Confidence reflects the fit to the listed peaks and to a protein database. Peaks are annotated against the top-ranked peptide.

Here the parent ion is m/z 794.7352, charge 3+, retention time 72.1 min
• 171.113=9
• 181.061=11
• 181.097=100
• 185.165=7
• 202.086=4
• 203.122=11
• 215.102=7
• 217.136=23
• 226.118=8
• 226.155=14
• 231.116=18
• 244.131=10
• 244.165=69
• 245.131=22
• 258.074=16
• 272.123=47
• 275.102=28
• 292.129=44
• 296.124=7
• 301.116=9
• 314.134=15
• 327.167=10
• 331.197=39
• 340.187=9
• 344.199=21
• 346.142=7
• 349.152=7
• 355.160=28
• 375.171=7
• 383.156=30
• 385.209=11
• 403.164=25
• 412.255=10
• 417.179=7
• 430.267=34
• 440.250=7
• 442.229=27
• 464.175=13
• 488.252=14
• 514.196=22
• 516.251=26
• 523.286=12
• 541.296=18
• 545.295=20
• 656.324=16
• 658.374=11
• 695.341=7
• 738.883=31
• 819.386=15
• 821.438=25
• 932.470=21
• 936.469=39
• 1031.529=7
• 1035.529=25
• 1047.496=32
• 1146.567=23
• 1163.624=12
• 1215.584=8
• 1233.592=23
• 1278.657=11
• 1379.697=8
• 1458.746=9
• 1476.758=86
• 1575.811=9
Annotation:
- 244.165: y2 +PK
- 331.197: y3 +S
- 430.267: y4 +V
- 545.295: y5 +D
- 658.374: y6 +I
- 821.438: y7 +Y
- 936.469: y8 +D
- 1035.529: y9 +V
- 1163.624: y10 +K
- 1278.657: y11 +D
- 1379.697: y12 +T
- 1476.758: y13 +P
- 738.883: y13(2+)
- 1575.811: y14 +V
- 292.129: b2 +YQ
- 349.152: b3 +G
- 464.175: b4 +D
- 226.155: y2-H2O
- 412.255: y4-H2O
- 1458.746: y13-H2O
- 275.102: b2-NH3
- 203.122: int VM-CO
- 215.102: int DV
- 217.136: int ML-CO
- 231.116: int VM
- 244.131: int DK
- 245.131: int ML
- 272.123: int GDV
- 296.124: int PTD-H2O
- 301.116: int QGD
- 314.134: int PTD
- 344.199: int VML
- 346.142: int DVM
- 403.164: int GDVM
- 442.229: int PTDK
- 541.296: int PTDKV
- 656.324: int PTDKVD
Proposed peptides:
1. YQGDVMLVPTDKVDYIDVSPK (0.99)
Modifications: none
Chemical formula: C107H168N24O35S
Calculated mass: 2381.1825 Da
Matched intensity: 64%
Bonds covered: 16 of 20
Protein match: DNA-directed RNA polymerase subunit beta (rpoB, N0BCF3)
Position in protein: 647-667
Order not fixed by the main ion series: Y1-Q2, V5-L7, P20-K21

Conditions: This sample is of Hyphomicrobium sp. MC8b origin. The sample: strain: MC8b; material: cells; medium: mineral minimal medium; time: exponential phase; genome: PRJEB40967. The protease here was trypsin. Measurements were performed with Q Exactive HF as the instrument.